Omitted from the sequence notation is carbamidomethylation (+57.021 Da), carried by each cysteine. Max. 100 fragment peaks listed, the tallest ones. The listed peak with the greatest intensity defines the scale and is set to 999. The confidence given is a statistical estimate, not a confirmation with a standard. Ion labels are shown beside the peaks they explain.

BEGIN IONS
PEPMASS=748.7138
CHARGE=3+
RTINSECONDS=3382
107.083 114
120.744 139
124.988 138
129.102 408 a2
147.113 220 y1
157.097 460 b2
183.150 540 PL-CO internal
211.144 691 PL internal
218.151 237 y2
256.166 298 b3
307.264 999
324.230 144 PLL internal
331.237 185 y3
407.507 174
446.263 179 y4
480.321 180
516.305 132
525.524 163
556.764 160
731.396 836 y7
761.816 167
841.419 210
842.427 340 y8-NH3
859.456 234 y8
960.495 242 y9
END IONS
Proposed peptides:
#1 GVVPLLGTDDESTTQGLDDLAK - 90%
Modified residues: none; Bonds covered: 9 of 21; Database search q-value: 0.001; Residues the ladder does not order: G1-V2, P4-T13, G16-D18

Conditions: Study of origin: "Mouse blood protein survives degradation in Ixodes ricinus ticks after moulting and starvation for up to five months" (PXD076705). This one is from Ixodes ricinus. Pooled ticks were crushed in PBS with protease inhibitor, then reduced, alkylated and cleaned by SP3. Trypsin/Lys-C digest; nano C18 LC with a 66 min gradient; Q Exactive data-dependent acquisition, top 12. Sample conditions: material: whole tick protein extract (pooled ticks). Protein digestion was performed with trypsin. Mass spectrometer: Q Exactive HF. Fragmentation method: HCD.